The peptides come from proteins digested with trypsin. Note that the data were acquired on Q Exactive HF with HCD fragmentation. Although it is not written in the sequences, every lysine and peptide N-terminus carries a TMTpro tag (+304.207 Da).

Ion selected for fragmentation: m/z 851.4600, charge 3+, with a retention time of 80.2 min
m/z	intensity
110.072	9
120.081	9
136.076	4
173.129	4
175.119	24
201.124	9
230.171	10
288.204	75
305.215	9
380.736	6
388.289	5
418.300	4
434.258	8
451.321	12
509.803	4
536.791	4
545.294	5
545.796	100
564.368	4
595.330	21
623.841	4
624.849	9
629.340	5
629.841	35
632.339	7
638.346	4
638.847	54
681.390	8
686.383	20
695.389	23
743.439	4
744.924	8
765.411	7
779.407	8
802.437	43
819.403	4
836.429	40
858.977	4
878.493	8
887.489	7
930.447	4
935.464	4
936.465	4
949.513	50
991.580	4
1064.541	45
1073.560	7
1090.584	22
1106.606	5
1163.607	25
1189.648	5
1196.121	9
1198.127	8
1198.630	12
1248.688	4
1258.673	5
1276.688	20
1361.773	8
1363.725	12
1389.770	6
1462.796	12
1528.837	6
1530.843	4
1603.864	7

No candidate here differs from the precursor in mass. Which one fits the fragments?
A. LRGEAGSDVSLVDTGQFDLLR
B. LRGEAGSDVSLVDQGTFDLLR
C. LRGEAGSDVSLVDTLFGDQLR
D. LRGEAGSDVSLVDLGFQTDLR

D; LRGEAGSDVSLVDLGFQTDLR. Match counts for b and y ions: 20 for A, 20 for B, 20 for C and 25 for D.

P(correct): 0.99
Ions assigned: 545.796: b8^2; 288.204: y2; 638.847: b10^2; 949.513: y8; 1064.541: y9; 802.437: b13^2; 836.429: y7; 629.841: b10-18^2; 1163.607: y10; 175.119: y1; 695.389: b11^2; 1090.584: b8; 595.330: b9^2; 1276.688: b10; 686.383: b11-18^2; 1363.725: y12; 1462.796: y13; 120.081: immonium F; 305.215: whole tag; 201.124: int. SL; 779.407: y6; 744.924: b12^2; 1361.773: a11; 632.339: y5; 1603.864: b13; 887.489: b15^2; 1073.560: b8-17; 1389.770: b11; 380.736: b4^2; 1189.648: b9; 1258.673: b10-18; 173.129: int. SL-28; 858.977: b14^2; 536.791: b8-18^2; 819.403: y7-17; 1248.688: a10; 418.300: b1; 743.439: b4-17